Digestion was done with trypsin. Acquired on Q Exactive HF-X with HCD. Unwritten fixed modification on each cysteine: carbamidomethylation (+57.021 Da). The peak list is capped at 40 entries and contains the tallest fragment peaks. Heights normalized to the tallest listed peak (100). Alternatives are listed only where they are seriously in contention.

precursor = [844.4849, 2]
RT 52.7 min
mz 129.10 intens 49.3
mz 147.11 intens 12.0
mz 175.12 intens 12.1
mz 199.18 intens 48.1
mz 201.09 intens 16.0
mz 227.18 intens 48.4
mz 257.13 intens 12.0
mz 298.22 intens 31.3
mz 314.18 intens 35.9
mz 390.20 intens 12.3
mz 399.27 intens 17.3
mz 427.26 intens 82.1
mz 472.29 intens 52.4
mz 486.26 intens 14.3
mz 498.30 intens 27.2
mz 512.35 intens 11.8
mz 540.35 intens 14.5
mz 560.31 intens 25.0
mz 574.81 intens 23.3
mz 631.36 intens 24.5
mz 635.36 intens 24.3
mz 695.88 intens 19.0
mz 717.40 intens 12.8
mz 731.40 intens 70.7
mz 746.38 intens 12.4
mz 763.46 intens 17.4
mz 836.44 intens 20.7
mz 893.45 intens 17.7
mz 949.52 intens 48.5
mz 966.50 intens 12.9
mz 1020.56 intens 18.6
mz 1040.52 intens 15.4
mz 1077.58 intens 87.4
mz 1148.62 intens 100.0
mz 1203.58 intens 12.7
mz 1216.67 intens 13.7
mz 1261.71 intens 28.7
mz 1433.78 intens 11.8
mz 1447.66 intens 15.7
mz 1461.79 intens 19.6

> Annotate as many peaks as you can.
y1 +R 175.12, y4 +PLS 472.29, y5 +Y 635.36, y6 +K 763.46, y8 +GE 949.52, y9 +A 1020.56, y10 +G 1077.58, y11 +A 1148.62, y11++ 574.81, y12 +I 1261.71, y12++ 631.36, y13++ +E 695.88, y14 +A 1461.79, y14++ 731.40, b2 +LI 227.18, b3 +A 298.22, b4 +E 427.26, b5 +I 540.35, b12 1216.67, a2 199.18, a4 399.27, a5 512.35, int. AE 201.09, int. AGAG 257.13, int. IAE 314.18

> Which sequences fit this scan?
LIAEIAGAGEKYPLSR (prob. 99%)